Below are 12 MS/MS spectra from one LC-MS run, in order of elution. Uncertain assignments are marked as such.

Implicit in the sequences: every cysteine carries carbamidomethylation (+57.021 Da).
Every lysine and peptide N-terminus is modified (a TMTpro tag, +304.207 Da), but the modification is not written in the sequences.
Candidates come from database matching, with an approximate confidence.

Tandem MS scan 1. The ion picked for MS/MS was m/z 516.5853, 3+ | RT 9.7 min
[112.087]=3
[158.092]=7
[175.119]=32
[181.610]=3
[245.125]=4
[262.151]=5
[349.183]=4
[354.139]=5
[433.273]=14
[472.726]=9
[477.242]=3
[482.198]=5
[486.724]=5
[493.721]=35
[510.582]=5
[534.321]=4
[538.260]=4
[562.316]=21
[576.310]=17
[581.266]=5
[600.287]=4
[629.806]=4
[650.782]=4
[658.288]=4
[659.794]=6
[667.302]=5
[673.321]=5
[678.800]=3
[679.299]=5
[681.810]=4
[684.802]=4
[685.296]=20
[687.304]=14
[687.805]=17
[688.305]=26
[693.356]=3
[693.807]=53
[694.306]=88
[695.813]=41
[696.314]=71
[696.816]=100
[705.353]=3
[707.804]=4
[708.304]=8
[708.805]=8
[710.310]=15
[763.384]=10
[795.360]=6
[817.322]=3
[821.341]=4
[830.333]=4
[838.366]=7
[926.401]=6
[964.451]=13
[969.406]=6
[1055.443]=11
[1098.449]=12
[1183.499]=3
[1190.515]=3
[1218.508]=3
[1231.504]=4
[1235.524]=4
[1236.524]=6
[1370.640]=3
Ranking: {"QEMQEVQSSR plus a sodium ion in place of a proton (+21.982 Da), site not determined": "high, 90%"}
Identified fragments:
493.721 → y8^2
175.119 → y1
562.316 → b2
576.310 → y5
710.310 → y6-NH3
433.273 → b1
1098.449 → y9-NH3
158.092 → y1-NH3
838.366 → y7-NH3
969.406 → y8-NH3
262.151 → y2
510.582 → precursor-H2O^3
534.321 → a2
349.183 → y3
245.125 → y2-NH3
112.087 → R-NH3 immonium
693.356 → b3
477.242 → y4

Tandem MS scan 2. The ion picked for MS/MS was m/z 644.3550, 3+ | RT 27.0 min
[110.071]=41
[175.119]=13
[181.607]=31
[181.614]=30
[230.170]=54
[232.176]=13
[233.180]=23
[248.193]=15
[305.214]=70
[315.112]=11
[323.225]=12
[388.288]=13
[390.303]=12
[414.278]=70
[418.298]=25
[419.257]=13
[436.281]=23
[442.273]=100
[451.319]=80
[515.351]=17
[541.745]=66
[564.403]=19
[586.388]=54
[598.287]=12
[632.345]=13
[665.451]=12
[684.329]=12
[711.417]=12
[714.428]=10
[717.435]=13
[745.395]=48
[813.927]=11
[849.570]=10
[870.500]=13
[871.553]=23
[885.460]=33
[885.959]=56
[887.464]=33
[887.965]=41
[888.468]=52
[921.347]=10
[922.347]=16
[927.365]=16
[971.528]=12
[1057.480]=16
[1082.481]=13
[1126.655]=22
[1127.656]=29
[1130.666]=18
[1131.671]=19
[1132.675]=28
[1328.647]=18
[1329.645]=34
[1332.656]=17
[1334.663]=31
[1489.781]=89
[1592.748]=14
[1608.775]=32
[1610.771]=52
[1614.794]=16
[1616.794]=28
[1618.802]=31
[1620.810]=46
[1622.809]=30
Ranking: {"HPENYDLATLK and a sodium ion in place of a proton (+21.982 Da), position not fixed by the fragments": "high, 90%"}
Identified fragments:
442.273 → b1
1489.781 → y10
451.319 → y1
305.214 → tag ion
414.278 → a1
541.745 → b6^2
745.395 → y10^2
110.071 → H immonium
564.403 → y2
1082.481 → b6
632.345 → y8^2
598.287 → b7^2
665.451 → y3
684.329 → b9^2
849.570 → y5

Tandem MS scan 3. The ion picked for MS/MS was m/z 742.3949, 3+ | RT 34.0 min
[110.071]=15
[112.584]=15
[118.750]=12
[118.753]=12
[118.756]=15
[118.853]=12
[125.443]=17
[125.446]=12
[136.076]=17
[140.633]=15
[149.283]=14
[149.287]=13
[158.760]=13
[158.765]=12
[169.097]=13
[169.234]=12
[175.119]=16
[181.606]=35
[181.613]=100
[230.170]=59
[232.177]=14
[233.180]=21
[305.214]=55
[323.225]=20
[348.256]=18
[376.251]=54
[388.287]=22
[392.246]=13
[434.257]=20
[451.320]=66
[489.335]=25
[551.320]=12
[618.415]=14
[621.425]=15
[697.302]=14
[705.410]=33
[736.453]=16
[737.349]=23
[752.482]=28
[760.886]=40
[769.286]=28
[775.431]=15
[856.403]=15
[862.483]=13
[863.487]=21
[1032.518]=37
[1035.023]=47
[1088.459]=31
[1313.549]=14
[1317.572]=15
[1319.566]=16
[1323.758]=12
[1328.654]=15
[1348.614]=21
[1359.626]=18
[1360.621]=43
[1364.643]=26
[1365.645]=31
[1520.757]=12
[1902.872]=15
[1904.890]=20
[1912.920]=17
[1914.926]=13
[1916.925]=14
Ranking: {"AITDGQAGFGNDTLSK with a sodium ion in place of a proton (+21.982 Da) (unlocalised)": "very low, 35%"}
Identified fragments:
451.320 → y1
305.214 → tag ion
376.251 → b1
760.886 → y12^2
705.410 → b4
752.482 → y4
489.335 → b2
348.256 → a1
1520.757 → y12

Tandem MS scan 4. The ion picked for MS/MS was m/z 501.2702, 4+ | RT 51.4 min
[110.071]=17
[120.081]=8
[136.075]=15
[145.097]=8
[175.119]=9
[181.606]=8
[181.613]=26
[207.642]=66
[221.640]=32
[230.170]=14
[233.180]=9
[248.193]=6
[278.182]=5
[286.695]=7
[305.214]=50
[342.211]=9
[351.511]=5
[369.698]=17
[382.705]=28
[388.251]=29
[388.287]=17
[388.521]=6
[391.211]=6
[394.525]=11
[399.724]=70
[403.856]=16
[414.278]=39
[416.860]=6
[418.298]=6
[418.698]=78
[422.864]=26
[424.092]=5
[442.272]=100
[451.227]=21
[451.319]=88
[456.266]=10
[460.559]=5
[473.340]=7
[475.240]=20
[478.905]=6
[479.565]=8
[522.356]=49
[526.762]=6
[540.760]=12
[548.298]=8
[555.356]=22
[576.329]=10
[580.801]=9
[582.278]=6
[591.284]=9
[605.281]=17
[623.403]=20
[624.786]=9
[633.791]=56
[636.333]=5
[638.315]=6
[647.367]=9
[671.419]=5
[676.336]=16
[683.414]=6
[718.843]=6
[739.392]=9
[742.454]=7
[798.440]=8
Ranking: {"HLQDLMEGLTAK with a calcium ion in place of two protons (+37.947 Da) (unlocalised)": "high, 90%"}
Identified fragments:
442.272 → b1
451.319 → y1
399.724 → b4^2
633.791 → b8^2
305.214 → tag ion
522.356 → y2
414.278 → a1
221.640 → b1^2
388.251 → y5-H2O^2
555.356 → b2
623.403 → y3
605.281 → b7^2
110.071 → H immonium
456.266 → b5^2
342.211 → b3^2
624.786 → b8-H2O^2
798.440 → b4
391.211 → b4-NH3^2
683.414 → b3
278.182 → b2^2

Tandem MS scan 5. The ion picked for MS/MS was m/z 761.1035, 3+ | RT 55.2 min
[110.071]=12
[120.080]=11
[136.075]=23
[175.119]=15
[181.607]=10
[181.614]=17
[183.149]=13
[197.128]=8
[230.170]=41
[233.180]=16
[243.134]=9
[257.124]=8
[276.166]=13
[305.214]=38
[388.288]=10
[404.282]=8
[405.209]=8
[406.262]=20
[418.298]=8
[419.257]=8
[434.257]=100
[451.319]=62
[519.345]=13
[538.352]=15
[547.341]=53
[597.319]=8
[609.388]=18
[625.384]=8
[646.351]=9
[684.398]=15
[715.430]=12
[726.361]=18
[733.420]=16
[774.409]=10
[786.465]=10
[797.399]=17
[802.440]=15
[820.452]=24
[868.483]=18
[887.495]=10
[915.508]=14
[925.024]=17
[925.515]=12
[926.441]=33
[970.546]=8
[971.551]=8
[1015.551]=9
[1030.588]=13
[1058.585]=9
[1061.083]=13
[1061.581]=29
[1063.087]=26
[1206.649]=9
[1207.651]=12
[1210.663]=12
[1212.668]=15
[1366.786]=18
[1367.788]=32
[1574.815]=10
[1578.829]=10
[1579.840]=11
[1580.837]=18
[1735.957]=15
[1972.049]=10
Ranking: {"ELPAAEPVLSPLEGTK, carrying a sodium ion in place of a proton (+21.982 Da) at an undetermined site": "high, 90%"}
Identified fragments:
434.257 → b1
451.319 → y1
547.341 → b2
305.214 → tag ion
406.262 → a1
1366.786 → y10
609.388 → y3
915.508 → b6
519.345 → a2
715.430 → b4
786.465 → b5
971.551 → y6 13C
970.546 → y6

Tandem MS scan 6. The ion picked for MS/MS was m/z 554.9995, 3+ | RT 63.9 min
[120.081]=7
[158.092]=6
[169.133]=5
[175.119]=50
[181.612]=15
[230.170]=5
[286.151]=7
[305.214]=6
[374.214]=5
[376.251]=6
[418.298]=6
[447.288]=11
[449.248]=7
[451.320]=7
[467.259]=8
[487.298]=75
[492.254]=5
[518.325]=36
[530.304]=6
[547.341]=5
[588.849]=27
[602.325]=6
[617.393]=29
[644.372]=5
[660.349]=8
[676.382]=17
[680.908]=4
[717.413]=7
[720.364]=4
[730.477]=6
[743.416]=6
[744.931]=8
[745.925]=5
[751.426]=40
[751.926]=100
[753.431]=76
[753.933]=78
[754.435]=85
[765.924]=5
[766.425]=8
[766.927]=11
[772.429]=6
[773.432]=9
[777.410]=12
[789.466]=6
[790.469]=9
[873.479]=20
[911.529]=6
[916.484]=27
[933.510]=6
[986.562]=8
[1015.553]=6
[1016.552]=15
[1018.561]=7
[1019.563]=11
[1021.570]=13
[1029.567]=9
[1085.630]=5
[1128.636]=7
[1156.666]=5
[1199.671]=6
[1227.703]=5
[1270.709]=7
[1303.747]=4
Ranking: {"AAAVLPVLDLAQR, carrying a sodium ion in place of a proton (+21.982 Da) at an undetermined site": "high, 90%"}
Identified fragments:
487.298 → y4
175.119 → y1
518.325 → b3
617.393 → b4
916.484 → y8-NH3
447.288 → b2
1029.567 → y9-NH3
467.259 → y8^2
1270.709 → y12-NH3
1128.636 → y10-NH3
286.151 → y2-NH3
376.251 → b1
933.510 → y8
1199.671 → y11-NH3
730.477 → b5
305.214 → tag ion
158.092 → y1-NH3
644.372 → y12^2
374.214 → y3
720.364 → y6-NH3

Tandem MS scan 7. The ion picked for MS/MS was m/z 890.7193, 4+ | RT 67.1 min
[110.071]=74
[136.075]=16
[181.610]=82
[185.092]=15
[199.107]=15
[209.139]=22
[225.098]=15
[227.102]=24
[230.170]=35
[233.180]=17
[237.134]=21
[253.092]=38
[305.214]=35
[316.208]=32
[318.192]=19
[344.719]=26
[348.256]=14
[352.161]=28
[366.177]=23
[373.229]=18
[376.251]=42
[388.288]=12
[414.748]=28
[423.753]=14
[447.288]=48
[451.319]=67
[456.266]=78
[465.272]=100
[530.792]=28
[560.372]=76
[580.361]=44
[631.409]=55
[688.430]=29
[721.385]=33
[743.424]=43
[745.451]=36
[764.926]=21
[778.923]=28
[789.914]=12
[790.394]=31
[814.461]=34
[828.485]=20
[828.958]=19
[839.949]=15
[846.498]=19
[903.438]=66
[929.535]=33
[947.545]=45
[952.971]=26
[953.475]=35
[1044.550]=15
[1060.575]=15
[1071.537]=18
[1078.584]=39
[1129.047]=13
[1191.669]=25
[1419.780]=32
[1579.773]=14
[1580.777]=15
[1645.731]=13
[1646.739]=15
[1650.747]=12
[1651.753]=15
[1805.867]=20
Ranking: {"AALAGGTTMIIDHVVPEPESSLTEAYEK with a sodium ion in place of a proton (+21.982 Da) (unlocalised)": "high, 90%"}
Identified fragments:
560.372 → b3
110.071 → H immonium
451.319 → y1
903.438 → y13^2
631.409 → b4
447.288 → b2
947.545 → b8
580.361 → y2
743.424 → y3
376.251 → b1
1078.584 → b9
253.092 → int DH
745.451 → b6
953.475 → y14^2 13C
305.214 → tag ion
814.461 → y4
929.535 → b8-H2O
1419.780 → b12
790.394 → y11^2
688.430 → b5
778.923 → b13^2
352.161 → int DHV
952.971 → y14^2
1191.669 → b10
227.102 → int PE
366.177 → int IDH
209.139 → int HV-CO
237.134 → int HV
1805.867 → y13
828.485 → b7-H2O
846.498 → b7
136.075 → Y immonium
1044.550 → y6
1060.575 → b9-H2O
199.107 → int PE-CO
1580.777 → y11 13C
225.098 → int DH-CO
348.256 → a1
1579.773 → y11

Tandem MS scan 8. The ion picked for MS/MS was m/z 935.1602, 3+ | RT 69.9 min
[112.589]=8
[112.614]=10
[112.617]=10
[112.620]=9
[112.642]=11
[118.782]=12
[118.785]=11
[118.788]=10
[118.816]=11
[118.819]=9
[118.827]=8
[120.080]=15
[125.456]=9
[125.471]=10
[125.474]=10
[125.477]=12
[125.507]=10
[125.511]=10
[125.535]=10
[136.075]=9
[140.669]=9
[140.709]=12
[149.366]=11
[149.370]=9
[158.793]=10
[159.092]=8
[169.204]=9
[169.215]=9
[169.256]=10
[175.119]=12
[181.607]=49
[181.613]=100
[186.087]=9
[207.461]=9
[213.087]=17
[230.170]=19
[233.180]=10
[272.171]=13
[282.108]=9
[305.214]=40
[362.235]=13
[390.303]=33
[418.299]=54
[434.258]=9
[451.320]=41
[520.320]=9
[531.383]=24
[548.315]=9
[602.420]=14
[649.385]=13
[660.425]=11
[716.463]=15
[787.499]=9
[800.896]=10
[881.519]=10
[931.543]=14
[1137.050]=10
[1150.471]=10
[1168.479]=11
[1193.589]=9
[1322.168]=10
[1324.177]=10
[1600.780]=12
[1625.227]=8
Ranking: {"IIANALSSEPACLAEIEEDK + a sodium ion in place of a proton (+21.982 Da) (site open)": "low, 40%"}
Identified fragments:
418.299 → b1
451.320 → y1
305.214 → tag ion
390.303 → a1
531.383 → b2
716.463 → b4
602.420 → b3
1600.780 → y11
1137.050 → y18^2
800.896 → y11^2
1193.589 → y19^2
787.499 → b5

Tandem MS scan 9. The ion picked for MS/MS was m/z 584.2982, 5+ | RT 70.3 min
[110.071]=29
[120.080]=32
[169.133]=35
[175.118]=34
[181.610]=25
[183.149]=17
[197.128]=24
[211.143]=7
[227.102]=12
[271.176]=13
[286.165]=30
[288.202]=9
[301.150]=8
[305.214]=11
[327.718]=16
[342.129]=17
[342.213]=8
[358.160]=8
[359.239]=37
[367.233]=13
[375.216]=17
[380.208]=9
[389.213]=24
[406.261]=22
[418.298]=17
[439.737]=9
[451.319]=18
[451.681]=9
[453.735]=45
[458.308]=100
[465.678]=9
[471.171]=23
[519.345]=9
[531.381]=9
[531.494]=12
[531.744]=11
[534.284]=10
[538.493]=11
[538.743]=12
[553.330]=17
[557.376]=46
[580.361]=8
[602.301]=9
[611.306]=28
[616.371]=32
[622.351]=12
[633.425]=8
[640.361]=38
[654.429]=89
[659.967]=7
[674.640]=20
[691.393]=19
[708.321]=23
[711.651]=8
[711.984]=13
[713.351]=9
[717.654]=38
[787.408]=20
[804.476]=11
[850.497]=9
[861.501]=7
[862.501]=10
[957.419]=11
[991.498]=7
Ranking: {"TFSHELSDFGLESTAGEIPVVAIR + a calcium ion in place of two protons (+37.947 Da) (site open)": "high, 90%"}
Identified fragments:
458.308 → y4
654.429 → y6
557.376 → y5
453.735 → b5^2
640.361 → b3
359.239 → y3
169.133 → int PV-CO
175.118 → y1
120.080 → F immonium
110.071 → H immonium
611.306 → b8^2
197.128 → int PV
389.213 → b4^2
406.261 → b1
553.330 → b2
183.149 → int IP-CO
327.718 → y6^2
271.176 → y2-NH3
367.233 → int PVVA
622.351 → b3-H2O
305.214 → tag ion
602.301 → b8-H2O^2
288.202 → y2
380.208 → b4-H2O^2
713.351 → b10^2
342.213 → y3-NH3
211.143 → int IP

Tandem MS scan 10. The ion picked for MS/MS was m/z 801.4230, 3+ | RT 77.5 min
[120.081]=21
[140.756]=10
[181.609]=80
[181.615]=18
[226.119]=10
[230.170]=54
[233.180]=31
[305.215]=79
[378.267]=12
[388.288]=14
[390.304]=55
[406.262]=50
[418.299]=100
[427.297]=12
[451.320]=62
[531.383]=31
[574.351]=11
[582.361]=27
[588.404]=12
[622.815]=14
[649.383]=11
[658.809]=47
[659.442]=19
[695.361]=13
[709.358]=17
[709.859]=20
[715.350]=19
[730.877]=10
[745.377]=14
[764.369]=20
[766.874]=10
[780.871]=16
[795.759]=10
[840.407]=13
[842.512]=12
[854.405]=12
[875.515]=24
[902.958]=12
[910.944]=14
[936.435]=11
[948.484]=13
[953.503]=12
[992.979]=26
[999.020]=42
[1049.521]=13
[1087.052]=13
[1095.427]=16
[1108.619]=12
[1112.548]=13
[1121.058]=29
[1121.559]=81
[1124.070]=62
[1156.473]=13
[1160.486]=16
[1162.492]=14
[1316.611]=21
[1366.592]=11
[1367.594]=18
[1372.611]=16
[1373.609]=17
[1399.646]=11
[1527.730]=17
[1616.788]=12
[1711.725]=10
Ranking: {"IIGATDSCGDLMFLMK with a sodium ion in place of a proton (+21.982 Da) (unlocalised)": "high, 90%"}
Identified fragments:
418.299 → b1
305.215 → tag ion
451.320 → y1
390.304 → a1
531.383 → b2
582.361 → y2
992.979 → y15^2
875.515 → b6
1316.611 → b10
120.081 → F immonium
764.369 → y10^2
659.442 → b4
1527.730 → y10
588.404 → b3
842.512 → y4
936.435 → y14^2

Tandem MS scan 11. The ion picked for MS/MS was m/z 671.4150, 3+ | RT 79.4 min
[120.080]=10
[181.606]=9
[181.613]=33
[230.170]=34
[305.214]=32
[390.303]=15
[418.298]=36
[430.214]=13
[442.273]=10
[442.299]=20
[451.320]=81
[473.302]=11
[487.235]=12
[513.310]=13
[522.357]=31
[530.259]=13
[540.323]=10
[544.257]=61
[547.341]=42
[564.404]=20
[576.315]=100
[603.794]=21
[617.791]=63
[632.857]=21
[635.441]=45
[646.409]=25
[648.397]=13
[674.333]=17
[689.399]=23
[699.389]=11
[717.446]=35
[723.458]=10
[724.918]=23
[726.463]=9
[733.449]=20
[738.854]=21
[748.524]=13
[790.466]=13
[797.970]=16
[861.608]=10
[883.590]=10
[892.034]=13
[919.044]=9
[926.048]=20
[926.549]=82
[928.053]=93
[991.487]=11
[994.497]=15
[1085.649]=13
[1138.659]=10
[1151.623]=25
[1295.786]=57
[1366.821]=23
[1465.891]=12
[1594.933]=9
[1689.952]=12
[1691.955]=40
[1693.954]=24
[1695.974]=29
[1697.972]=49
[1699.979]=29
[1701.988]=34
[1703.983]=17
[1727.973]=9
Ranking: {"LEVAPISDIIAIK, carrying a sodium ion in place of a proton (+21.982 Da) at an undetermined site": "high, 90%"}
Identified fragments:
451.320 → y1
1295.786 → y9
635.441 → y3
547.341 → b2
418.298 → b1
717.446 → b4
305.214 → tag ion
1151.623 → b8
646.409 → b3
1366.821 → y10
564.404 → y2
733.449 → y11^2
797.970 → y12^2
390.303 → a1
748.524 → y4
648.397 → y9^2
1085.649 → y7
1465.891 → y11
861.608 → y5
1594.933 → y12

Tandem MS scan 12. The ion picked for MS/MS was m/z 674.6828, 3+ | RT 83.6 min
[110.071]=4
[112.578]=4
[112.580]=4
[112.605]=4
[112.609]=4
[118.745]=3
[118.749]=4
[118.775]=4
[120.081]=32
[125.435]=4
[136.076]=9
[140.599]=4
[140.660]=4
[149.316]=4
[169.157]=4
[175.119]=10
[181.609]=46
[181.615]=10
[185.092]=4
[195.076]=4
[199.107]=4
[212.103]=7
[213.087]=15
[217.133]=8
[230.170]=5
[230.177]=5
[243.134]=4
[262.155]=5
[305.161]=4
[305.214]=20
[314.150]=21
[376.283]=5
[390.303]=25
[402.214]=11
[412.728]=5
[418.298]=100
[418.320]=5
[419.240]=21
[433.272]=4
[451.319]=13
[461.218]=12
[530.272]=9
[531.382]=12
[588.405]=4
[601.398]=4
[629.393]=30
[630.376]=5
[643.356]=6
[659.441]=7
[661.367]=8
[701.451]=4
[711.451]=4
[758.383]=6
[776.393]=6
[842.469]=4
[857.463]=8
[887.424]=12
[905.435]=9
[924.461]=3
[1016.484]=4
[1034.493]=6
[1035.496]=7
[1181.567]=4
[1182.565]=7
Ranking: unassigned

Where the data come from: Species sampled: Homo sapiens. Enzyme: trypsin. MS2 spectra: HCD, acquired on Orbitrap Eclipse.